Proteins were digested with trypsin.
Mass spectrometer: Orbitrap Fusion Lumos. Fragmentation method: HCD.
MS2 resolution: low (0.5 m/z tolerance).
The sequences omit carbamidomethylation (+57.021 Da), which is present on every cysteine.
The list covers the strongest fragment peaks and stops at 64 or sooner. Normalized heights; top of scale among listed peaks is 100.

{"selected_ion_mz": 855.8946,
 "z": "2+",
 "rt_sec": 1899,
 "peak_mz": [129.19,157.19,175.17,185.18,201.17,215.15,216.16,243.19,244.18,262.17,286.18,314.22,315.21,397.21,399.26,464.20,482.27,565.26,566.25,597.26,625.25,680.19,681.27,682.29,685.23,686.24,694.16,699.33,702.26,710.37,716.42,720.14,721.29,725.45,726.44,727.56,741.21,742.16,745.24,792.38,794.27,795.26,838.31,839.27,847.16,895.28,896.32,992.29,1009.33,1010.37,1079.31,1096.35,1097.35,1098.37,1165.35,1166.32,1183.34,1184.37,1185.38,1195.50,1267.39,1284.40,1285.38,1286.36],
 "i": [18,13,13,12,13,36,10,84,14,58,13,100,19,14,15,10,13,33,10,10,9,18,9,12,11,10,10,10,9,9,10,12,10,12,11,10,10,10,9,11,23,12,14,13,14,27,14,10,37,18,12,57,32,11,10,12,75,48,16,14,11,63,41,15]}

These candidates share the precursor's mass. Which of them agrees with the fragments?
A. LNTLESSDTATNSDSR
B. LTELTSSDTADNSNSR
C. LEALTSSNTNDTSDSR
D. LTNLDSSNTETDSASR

Answer: C
Count the b and y ions that match: 5 for A, 4 for B, 15 for C and 3 for D.

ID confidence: near certain, 99%
Assigned peaks:
- y1, 175.17
- y2, 262.17
- y4, 464.20
- y5, 565.26
- y6, 680.19
- y7, 794.27
- y8, 895.28
- y9, 1009.33
- y10, 1096.35
- y11, 1183.34
- y12, 1284.40
- y13^2, 699.33
- b2, 243.19
- b3, 314.22
- b7, 702.26
- y9-17, 992.29
- y10-17, 1079.31
- y11-18, 1165.35
- y11-17, 1166.32
- y12-17, 1267.39
- b6-18, 597.26
- a2, 215.15
- a3, 286.18
- a4, 399.26
- y5+i, 566.25
- y6+i, 681.27
- y7+i, 795.26
- y8+i, 896.32
- y9+i, 1010.37
- y10+i, 1097.35
- y11+i, 1184.37
- y12+i, 1285.38